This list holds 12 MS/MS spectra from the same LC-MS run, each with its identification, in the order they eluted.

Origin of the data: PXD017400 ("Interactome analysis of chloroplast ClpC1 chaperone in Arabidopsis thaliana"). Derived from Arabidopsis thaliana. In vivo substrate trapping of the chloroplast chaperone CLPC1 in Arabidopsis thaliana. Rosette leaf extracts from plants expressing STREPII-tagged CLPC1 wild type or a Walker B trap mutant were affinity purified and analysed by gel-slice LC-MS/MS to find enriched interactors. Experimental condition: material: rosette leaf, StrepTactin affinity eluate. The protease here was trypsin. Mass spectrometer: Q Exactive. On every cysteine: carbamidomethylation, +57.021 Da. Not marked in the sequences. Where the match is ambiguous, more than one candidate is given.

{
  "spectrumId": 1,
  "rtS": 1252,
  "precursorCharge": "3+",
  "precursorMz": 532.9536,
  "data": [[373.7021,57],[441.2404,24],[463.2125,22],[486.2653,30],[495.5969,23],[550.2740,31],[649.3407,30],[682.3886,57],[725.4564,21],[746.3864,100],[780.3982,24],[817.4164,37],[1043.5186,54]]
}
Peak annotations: 550.2740 y4; 649.3407 y5; 746.3864 y6; 373.7021 y6 2+; 817.4164 y7; 1043.5186 y9; 682.3886 y6-CH4SO
Shortlist: {"LPTKNPEAPVM(+15.99)LDR": "probable, 90%"}
Mods: oxidation on M11 | Theoretical neutral mass: 1595.8341 Da | Precursor mass error: +3.0 ppm | Cleavages seen: 5 of 13

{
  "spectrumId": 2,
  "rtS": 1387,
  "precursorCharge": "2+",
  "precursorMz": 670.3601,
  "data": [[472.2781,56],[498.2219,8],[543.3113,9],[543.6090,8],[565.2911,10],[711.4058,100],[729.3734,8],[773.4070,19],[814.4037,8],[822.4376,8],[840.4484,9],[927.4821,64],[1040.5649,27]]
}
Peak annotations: 472.2781 y4; 543.3113 y5; 711.4058 y7; 840.4484 y8; 927.4821 y9; 1040.5649 y10; 822.4376 y8-H2O
Shortlist: {"VAELSEPAAPEVK": "secure, 99%"}
Mods: none | Theoretical neutral mass: 1338.7031 Da | Precursor mass error: +1.9 ppm | Cleavages seen: 6 of 12

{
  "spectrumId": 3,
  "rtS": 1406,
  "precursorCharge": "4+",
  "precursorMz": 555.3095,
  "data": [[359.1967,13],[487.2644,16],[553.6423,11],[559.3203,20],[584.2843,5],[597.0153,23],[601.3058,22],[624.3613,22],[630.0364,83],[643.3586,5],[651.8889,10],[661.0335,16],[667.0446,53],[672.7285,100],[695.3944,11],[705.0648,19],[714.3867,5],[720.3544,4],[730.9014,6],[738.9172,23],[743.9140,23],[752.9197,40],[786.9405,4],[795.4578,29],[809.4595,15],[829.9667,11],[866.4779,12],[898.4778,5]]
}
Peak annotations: 487.2644 y4; 601.3058 y5; 714.3867 y6; 898.4778 y8; 559.3203 y15 3+; 597.0153 y16 3+; 630.0364 y17 3+; 672.7285 y18 3+; 752.9197 b14 2+; 809.4595 b15 2+; 866.4779 b16 2+; 584.2843 y5-NH3; 829.9667 y15-NH3 2+; 743.9140 b14-H2O 2+
Shortlist: {"DSQVIPIRRPGTPSLNQSPR": "probable, 90%"}
Mods: none | Theoretical neutral mass: 2217.1978 Da | Precursor mass error: +5.0 ppm | Cleavages seen: 8 of 19

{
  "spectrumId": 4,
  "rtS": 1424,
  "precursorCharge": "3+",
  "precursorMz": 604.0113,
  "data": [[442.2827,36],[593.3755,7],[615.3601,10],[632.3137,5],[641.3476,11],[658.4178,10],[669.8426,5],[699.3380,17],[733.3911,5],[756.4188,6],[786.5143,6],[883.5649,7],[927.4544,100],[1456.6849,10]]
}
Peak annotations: 658.4178 y6; 786.5143 y7; 883.5649 y8; 442.2827 y8 2+; 699.3380 b6; 927.4544 b8; 632.3137 b11-H2O 2+
Shortlist: {"RLEEGNLDPKEVIVAK": "probable, 90%"}
Mods: none | Theoretical neutral mass: 1808.9996 Da | Precursor mass error: +6.9 ppm | Cleavages seen: 4 of 15

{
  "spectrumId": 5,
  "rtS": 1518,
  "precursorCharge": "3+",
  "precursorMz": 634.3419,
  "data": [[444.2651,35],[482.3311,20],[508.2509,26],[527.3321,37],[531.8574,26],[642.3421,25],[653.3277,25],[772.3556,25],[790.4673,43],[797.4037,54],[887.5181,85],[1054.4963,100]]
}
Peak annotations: 790.4673 y7; 887.5181 y8; 444.2651 y8 2+; 508.2509 b5; 772.3556 b7
Shortlist: {"AAEVHTYLEPSIDSLKK": "probable, 90%"}
Mods: none | Theoretical neutral mass: 1899.9942 Da | Precursor mass error: +5.1 ppm | Cleavages seen: 4 of 16

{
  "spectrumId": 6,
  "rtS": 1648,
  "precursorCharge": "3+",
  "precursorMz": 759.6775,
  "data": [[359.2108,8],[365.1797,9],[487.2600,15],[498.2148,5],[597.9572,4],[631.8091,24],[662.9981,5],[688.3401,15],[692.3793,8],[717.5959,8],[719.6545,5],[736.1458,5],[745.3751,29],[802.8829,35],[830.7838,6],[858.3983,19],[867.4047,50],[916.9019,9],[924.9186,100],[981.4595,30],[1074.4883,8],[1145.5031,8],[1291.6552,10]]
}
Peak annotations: 359.2108 y3; 487.2600 y8 2+; 631.8091 y11 2+; 688.3401 y12 2+; 745.3751 y13 2+; 802.8829 y14 2+; 867.4047 y15 2+; 924.9186 y16 2+; 981.4595 y17 2+; 1074.4883 y19 2+; 858.3983 y15-H2O 2+
Shortlist: {"EGELDEDNLSSDLSEREPSR": "secure, 99%"}
Mods: none | Theoretical neutral mass: 2276.0040 Da | Precursor mass error: +2.9 ppm | Cleavages seen: 10 of 19

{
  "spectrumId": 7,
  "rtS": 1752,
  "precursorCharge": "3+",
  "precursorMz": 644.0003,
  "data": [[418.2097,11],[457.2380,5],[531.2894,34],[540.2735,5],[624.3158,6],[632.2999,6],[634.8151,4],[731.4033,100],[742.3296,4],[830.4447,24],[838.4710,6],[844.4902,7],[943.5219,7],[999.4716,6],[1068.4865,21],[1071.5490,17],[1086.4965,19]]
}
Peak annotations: 418.2097 y3; 531.2894 y4; 731.4033 y6; 844.4902 y7; 999.4716 b9; 1086.4965 b10; 1068.4865 b10-H2O
Shortlist: {"EKPELAESDSISLLNER": "probable, 90%"}
Mods: none | Theoretical neutral mass: 1928.9691 Da | Precursor mass error: +5.2 ppm | Cleavages seen: 5 of 16

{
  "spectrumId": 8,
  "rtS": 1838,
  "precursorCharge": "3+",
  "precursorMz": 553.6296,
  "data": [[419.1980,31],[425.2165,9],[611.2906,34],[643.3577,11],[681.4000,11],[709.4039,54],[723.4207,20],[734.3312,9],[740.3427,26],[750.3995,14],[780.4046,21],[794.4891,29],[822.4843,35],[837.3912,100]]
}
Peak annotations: 425.2165 y3; 611.2906 y4; 740.3427 y5; 837.3912 y6; 419.1980 y6 2+; 780.4046 y13 2+; 709.4039 b7; 822.4843 b8; 794.4891 a8
Shortlist: {"VPGRDIAIPEWYSR": "probable, 90%"}
Mods: none | Theoretical neutral mass: 1657.8576 Da | Precursor mass error: +5.6 ppm | Cleavages seen: 6 of 13

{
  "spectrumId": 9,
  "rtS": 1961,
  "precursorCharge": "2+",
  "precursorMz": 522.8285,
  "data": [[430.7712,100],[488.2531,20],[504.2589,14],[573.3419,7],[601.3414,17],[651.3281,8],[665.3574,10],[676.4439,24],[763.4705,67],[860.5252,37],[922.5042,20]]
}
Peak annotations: 676.4439 y6; 763.4705 y7; 860.5252 y8; 430.7712 y8 2+; 488.2531 internal-PSGFV
Shortlist: {"LAPSGFVLLK": "probable, 90%"}
Mods: none | Theoretical neutral mass: 1043.6379 Da | Precursor mass error: +4.3 ppm | Cleavages seen: 3 of 9

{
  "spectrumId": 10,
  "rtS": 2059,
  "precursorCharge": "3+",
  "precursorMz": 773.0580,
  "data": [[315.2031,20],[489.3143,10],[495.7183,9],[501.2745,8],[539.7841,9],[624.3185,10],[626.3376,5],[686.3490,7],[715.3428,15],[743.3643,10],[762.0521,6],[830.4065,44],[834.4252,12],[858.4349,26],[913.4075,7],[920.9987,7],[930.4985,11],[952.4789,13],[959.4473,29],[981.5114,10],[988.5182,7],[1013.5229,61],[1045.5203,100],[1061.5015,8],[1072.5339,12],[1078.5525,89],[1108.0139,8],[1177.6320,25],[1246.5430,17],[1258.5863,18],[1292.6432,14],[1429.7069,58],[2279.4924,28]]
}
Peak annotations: 489.3143 y4; 834.4252 y7; 981.5114 y8; 1078.5525 y9; 539.7841 y9 2+; 1177.6320 y10; 1292.6432 y11; 1429.7069 y12; 952.4789 y16 2+; 1045.5203 y18 2+; 315.2031 internal-KVS
Shortlist: {"NIDATM(+15.99)ILHDVPFTEDKVSR": "probable, 90%"}
Mods: oxidation on M6 | Theoretical neutral mass: 2316.1420 Da | Precursor mass error: +4.4 ppm | Cleavages seen: 9 of 19

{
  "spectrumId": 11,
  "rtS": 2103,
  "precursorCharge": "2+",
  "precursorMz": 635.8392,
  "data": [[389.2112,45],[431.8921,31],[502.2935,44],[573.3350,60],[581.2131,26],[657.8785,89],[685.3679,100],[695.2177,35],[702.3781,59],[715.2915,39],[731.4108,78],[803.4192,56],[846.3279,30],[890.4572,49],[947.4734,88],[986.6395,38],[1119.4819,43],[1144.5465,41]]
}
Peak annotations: 389.2112 y3; 502.2935 y4; 573.3350 y5; 702.3781 y6; 803.4192 y7; 890.4572 y8; 947.4734 y9
Shortlist: {"(-17.03)-QVLGSTEALVDR": "secure, 99%"}
Mods: cyclisation to pyroglutamate on the N-terminus | Theoretical neutral mass: 1269.6565 Da | Precursor mass error: +5.8 ppm | Cleavages seen: 7 of 11

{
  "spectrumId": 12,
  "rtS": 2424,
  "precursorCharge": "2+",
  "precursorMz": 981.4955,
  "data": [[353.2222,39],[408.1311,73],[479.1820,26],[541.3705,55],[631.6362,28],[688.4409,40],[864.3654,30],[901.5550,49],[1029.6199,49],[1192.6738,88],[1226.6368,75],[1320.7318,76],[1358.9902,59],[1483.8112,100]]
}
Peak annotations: 541.3705 y5; 688.4409 y6; 901.5550 y8; 1029.6199 y9; 1192.6738 y10; 1320.7318 y11; 1483.8112 y12; 479.1820 b4
Shortlist: {"YEDAYQYQNVFAPLIK": "probable, 90%"}
Mods: none | Theoretical neutral mass: 1960.9571 Da | Precursor mass error: +9.9 ppm | Cleavages seen: 7 of 15